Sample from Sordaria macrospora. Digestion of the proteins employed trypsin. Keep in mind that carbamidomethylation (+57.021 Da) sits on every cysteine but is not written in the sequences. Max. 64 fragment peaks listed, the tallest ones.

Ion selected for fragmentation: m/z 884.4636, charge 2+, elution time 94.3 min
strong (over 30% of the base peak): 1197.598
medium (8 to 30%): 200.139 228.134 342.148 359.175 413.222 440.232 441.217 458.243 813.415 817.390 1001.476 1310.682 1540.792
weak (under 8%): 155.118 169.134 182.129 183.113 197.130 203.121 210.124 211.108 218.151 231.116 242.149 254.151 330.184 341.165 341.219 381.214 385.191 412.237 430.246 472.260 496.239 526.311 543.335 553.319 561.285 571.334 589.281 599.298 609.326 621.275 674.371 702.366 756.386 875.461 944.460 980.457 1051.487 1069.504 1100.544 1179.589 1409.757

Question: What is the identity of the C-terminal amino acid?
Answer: Lysine, symbol K.

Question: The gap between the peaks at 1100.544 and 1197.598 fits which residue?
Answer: Taking the difference yields 97.054, in agreement with proline (P), residue mass 97.053.

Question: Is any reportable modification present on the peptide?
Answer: None.

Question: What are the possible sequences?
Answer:
1) QVMVIPVGMGFLDYAK [99%]

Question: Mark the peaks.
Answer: internal PV-CO at 169.134, internal PV at 197.130, a2 at 200.139, internal VM-CO at 203.121, b2-H2O at 210.124, b2-NH3 at 211.108, y2 at 218.151, b2 at 228.134, internal VM at 231.116, internal PVG at 254.151, internal VMV at 330.184, b3-H2O at 341.165, b3-NH3 at 342.148, b3 at 359.175, y3 at 381.214, internal PVGM at 385.191, a4 at 430.246, b4-H2O at 440.232, b4-NH3 at 441.217, b4 at 458.243, y4 at 496.239, a5 at 543.335, b5-H2O at 553.319, b5 at 571.334, internal PVGMGF at 589.281, y11 2+ at 599.298, y5 at 609.326, y6 at 756.386, y7 at 813.415, parent-H2O 2+ at 875.461, y8 at 944.460, y9 at 1001.476, y10 at 1100.544, y11-H2O at 1179.589, y11 at 1197.598, y12 at 1310.682, y13 at 1409.757, y14 at 1540.792

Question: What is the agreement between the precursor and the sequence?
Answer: Taking 884.4622 as the calculated m/z, the error equals +1.5 ppm.

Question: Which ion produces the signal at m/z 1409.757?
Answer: The ion at m/z 1409.757 is y13, corresponding to the last 13 residues (VIPVGMGFLDYAK), charge 1+.

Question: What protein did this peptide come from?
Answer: threonine--tRNA ligase (SMACR_03505, A0A8S8ZFC1), residues 666 to 681.